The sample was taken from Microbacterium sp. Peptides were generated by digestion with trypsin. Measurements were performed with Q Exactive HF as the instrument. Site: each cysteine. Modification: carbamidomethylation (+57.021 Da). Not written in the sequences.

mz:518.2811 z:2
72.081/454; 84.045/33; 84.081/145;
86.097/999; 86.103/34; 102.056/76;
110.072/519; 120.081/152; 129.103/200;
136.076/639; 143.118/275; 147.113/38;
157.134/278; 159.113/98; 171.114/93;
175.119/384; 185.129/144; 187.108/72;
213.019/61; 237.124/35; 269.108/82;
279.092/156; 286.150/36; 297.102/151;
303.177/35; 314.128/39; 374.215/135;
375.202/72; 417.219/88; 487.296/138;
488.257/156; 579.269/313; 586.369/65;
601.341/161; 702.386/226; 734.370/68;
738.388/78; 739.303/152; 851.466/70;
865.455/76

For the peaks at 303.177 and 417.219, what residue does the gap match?
The spacing comes out at 114.042. That corresponds to asparagine (N), residue mass 114.043.

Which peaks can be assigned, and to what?
immonium Q-NH3 at 84.045, immonium L/I at 86.097, immonium Y at 136.076, a2 at 143.118, internal LA-CO at 157.134, b2 at 171.114, y1 at 175.119, internal LA at 185.129, y2-NH3 at 286.150, y2 at 303.177, y3 at 417.219, y4 at 488.257, y5 at 601.341, y6 at 702.386, y7 at 865.455

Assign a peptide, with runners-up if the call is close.
GLYTLANQR (0.99)